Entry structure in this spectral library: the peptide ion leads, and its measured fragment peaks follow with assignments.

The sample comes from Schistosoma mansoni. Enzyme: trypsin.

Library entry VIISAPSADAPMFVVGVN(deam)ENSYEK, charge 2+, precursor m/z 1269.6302
174.230|0.04
183.113|0.08 int(IS-H2O)
185.092|0.06 int(PS)
185.165|0.40 a2
201.106|0.04
201.124|0.03 int(IS)
213.160|0.53 b2
238.119|0.06 int(SAP-H2O)
240.135|0.15
254.150|0.15 int(ISA-H2O)
256.129|0.03 int(SAP)
258.145|0.16 y2-H2O
272.161|0.03 int(ISA)
325.225|0.03
326.243|0.05 b3
343.162|0.03 int(SAPS)
343.234|0.05
353.219|0.46
367.234|0.05
371.156|0.33 int(PSAD)
371.229|0.13
376.170|0.06 int(PMF)
392.017|0.18
395.266|0.13 b4-H2O
413.276|0.05 b4
414.197|0.04
424.183|0.04
439.220|0.05 y3
442.193|0.16 int(PSADA)
447.242|0.04
466.302|0.08 b5-H2O
475.237|0.11 int(PMFV)
526.251|0.04 y4
574.304|0.11 int(PMFVV)
582.255|0.06
596.713|0.04
631.324|0.03 int(PMFVVG)
640.292|0.14 y5
654.345|0.03
674.145|0.04
711.246|0.03
769.336|0.34 y6
791.607|0.04
817.353|0.06
867.339|0.05 y7-NH3
884.362|0.82 y7
983.432|0.07 y8
1023.422|0.04 y9-NH3
1040.454|1.00 y9
1114.241|0.04
1139.520|0.53 y10
1201.418|0.04
1238.585|0.17 y11
1252.640|0.04
1331.956|0.06
1385.648|0.15 y12
1451.326|0.05
1568.076|0.48
1613.754|0.72 y14
1684.801|0.08 y15
1685.783|0.06
2045.334|0.06
2053.907|0.19
2129.492|0.06
Confidence in the match: very strong, 99%

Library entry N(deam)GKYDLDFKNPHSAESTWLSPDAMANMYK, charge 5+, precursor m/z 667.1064
235.119|0.03 int(PH)
242.150|0.03
256.129|0.02
260.139|0.03
276.171|0.02 int(FK)
283.140|0.08 b3-H2O
284.124|0.17 b3-NH3
288.322|0.02
300.119|0.10 int(SPD)
301.152|0.04 b3
310.176|0.16 y2
317.127|0.09 int(MAN)
320.125|0.02
337.187|0.02
339.166|0.03
341.018|0.04
355.070|0.08
355.959|0.02
357.176|0.02
357.330|0.02
359.029|0.28
371.156|0.02 int(SPDA)
392.772|0.04
415.165|0.03 int(PDAM)
429.090|0.05
436.220|0.04 a4
441.215|0.06 y3
464.213|0.12 b4
489.217|0.02
522.230|0.07 int(PHSAE)
555.260|0.08 y4
579.240|0.20 b5
583.218|0.05
587.348|0.03
626.296|0.28 y5
629.353|0.02
631.319|0.03
655.284|0.04
665.359|0.02
692.322|0.11 b6
757.340|0.19 y6
791.333|0.02
807.350|0.28 b7
828.374|0.59 y7
935.425|0.03
935.915|0.03
943.400|0.52 y8
944.931|0.08 b17-NH3(2+)
953.432|0.05 b17(2+)
954.423|0.12 b8
964.488|0.03
992.465|0.09
1040.453|1.00 y9
1042.454|0.03
1081.487|0.03
1082.505|0.04 b9
1127.480|0.12 y10
1232.972|0.03
1570.951|0.08
1571.199|0.05
2119.040|0.06
2408.630|0.04
2630.154|0.04
2753.803|0.05
Confidence in the match: very strong, 98%

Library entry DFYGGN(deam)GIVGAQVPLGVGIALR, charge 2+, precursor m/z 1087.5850
175.119|0.06 y1
183.149|0.02 int(PL-CO)
192.924|0.01
211.145|0.01 int(PL)
235.108|0.05 a2
257.124|0.01 int(GAQ)
263.102|0.05 b2
286.140|0.01 int(N(deam)GI)
288.203|0.02 y2
297.156|0.02
315.166|0.01
354.176|0.01
356.192|0.03 int(VGAQ)
359.240|0.02 y3
367.021|0.01
367.913|0.01
372.189|0.02
385.207|0.02 int(N(deam)GIV)
392.056|0.02
392.080|0.02
396.157|0.02
400.183|0.02
414.233|0.01
426.165|0.02 b3
450.162|0.02
467.190|0.01
517.240|0.02
529.344|0.11 y5
540.206|0.01 b5
608.275|0.01
685.434|0.06 y7
694.242|0.02 b7-H2O
712.259|0.06 b7
780.048|0.01
797.344|0.02 a8
807.327|0.02 b8-H2O
825.341|0.04 b8
895.572|0.98 y9
994.641|0.17 y10
1014.432|0.02
1104.689|0.02
1105.673|0.06 y11-NH3
1122.694|0.15 y11
1193.731|0.13 y12
1250.758|1.00 y13
1349.826|0.71 y14
1462.899|0.03 y15
1519.929|0.05 y16
1568.189|0.08
1601.678|0.02
1634.949|0.02 y17
2115.158|0.02
2115.536|0.03
Confidence in the match: very strong, 99%